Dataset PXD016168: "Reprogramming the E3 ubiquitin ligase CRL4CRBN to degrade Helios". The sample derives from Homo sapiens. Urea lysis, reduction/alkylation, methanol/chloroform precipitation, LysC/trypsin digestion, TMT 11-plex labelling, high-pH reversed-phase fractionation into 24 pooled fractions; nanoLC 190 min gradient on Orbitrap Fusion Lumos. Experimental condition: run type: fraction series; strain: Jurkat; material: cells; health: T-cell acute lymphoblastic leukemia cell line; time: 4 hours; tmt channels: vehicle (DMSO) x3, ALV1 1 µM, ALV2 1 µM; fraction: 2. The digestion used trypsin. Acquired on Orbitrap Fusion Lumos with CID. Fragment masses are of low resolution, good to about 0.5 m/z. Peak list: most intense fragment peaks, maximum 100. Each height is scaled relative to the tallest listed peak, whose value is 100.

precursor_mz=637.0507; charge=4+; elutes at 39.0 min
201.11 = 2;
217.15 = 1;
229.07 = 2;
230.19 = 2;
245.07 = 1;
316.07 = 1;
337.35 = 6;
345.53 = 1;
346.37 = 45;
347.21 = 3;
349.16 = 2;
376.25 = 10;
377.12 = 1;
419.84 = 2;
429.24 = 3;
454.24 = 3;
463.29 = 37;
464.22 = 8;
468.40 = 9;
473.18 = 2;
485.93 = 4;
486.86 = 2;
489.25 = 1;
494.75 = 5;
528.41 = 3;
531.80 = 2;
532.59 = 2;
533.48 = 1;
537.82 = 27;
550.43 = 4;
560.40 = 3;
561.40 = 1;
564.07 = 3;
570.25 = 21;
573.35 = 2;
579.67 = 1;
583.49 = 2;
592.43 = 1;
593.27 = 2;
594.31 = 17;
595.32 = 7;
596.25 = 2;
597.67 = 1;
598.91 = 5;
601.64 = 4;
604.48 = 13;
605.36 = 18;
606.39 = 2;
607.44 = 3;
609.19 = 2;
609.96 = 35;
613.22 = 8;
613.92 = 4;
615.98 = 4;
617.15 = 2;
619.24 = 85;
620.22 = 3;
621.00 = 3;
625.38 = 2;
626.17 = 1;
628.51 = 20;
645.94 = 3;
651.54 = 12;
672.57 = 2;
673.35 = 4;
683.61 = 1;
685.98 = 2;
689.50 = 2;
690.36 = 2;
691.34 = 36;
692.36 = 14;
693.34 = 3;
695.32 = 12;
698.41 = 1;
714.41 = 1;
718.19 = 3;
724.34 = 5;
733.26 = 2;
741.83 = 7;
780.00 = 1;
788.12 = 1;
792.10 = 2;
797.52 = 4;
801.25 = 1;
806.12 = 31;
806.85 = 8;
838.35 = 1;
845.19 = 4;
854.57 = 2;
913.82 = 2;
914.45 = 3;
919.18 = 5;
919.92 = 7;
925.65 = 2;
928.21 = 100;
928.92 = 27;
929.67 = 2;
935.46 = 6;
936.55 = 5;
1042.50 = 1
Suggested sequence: (tmt)-SHENC(cam)NQNMHEPFPMSK(tmt) 99%
Molecular formula: C101[13C]8H167N29[15N]2O33S3
Theoretical neutral mass: 2544.1714 Da
Backbone bonds with an ion: 8 of 16
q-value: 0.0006
Protein match: Serine/threonine-protein kinase 3 (STK3, Q13188)
Protein's organism: Homo sapiens
Precursor neutral mass: 2544.174 Da
Order not shown by the fragments: S1-H2, E3-N8, M9-E11
Peak identities:
y1: 376.25
y2: 463.29
y3: 594.31
y4: 691.34
y4^2: 346.37
y6: 935.46
y6^2: 468.40
b2: 454.24
b8^2: 607.44
b11^2: 806.12
b11^3: 537.82
b12^2: 854.57
b12^3: 570.25
b13^2: 928.21
b13^3: 619.24
b14^3: 651.54
b15^3: 695.32
y1 iso1: 377.12
y2 iso1: 464.22
y3 iso1: 595.32
y4 iso1: 692.36